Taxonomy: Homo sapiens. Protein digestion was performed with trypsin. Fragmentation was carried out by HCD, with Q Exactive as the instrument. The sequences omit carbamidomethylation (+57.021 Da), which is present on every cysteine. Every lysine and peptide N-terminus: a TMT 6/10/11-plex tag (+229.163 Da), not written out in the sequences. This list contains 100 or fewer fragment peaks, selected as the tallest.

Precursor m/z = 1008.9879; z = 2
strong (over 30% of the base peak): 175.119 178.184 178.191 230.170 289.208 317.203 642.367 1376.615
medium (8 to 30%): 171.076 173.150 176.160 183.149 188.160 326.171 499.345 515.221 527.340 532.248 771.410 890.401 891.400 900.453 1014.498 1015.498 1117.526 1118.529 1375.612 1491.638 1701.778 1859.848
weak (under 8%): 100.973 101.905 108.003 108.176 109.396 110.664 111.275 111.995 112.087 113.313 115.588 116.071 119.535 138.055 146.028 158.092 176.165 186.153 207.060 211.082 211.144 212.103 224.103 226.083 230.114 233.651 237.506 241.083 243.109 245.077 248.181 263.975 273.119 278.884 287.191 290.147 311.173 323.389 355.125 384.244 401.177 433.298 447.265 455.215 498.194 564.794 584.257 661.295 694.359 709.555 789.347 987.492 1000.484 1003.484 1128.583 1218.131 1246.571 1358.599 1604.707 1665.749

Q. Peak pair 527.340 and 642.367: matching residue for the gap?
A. Gap 115.027: aspartate (D), residue mass 115.027.

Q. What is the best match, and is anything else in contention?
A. SPLDEENLTQENQDR, probability 99%

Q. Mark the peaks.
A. 230.170: cleaved tag, 317.203: b1, 175.119: y1, 642.367: b4, 289.208: a1, 532.248: y4, 1015.498: b7 isotope, 1014.498: b7, 900.453: b6, 1375.612: y11, 771.410: b5, 515.221: y4-NH3, 326.171: int. PLD, 1118.529: y9 isotope, 499.345: a3, 527.340: b3, 1117.526: y9, 890.401: y7, 584.257: int. PLDEE, 455.215: int. PLDE, 1003.484: y8, 1000.484: precursor-NH3(2+), 158.092: y1-NH3, 661.295: y5, 789.347: y6, 401.177: y3-NH3, 290.147: y2, 1246.571: y10, 273.119: y2-NH3, 112.087: imm. R-NH3

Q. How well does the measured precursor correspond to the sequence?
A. With a calculated m/z of 1008.9872, the error comes to +0.7 ppm.

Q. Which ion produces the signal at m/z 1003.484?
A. That peak, m/z 1003.484, is y8: the last 8 residues (LTQENQDR), charge 1+.

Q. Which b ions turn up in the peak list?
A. b1, b3, b4, b5, b6 and b7.